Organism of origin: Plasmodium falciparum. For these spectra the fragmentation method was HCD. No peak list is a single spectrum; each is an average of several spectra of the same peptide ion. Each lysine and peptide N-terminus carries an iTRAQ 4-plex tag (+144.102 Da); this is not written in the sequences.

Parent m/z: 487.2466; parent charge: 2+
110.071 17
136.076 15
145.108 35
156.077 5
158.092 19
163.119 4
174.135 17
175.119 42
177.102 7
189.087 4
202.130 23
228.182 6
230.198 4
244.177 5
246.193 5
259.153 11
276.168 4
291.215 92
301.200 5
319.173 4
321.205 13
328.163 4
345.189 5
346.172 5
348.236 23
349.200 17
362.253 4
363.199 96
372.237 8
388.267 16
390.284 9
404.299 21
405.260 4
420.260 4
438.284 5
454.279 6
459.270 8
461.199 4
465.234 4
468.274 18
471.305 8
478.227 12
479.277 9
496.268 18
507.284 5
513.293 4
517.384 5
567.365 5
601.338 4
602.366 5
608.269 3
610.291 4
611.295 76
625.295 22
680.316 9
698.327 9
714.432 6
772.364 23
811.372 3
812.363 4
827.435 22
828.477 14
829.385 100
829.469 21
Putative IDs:
#1 GFFDSTR: secure
PTMs: only the fixed ones; Calculated monoisotopic mass: 972.4787 Da; Intensity explained: 48%; Bonds covered: 6 of 6
What each peak is: 145.108 intact tag, 158.092 y1-NH3, 174.135 a1, 175.119 y1, 189.087 internal ST, 202.130 b1, 276.168 y2, 321.205 a2, 345.189 y3-H2O, 346.172 y3-NH3, 349.200 b2, 363.199 y3, 461.199 y4-NH3, 468.274 a3, 478.227 y4, 496.268 b3, 608.269 y5-NH3, 611.295 b4, 625.295 y5, 680.316 b5-H2O, 698.327 b5, 772.364 y6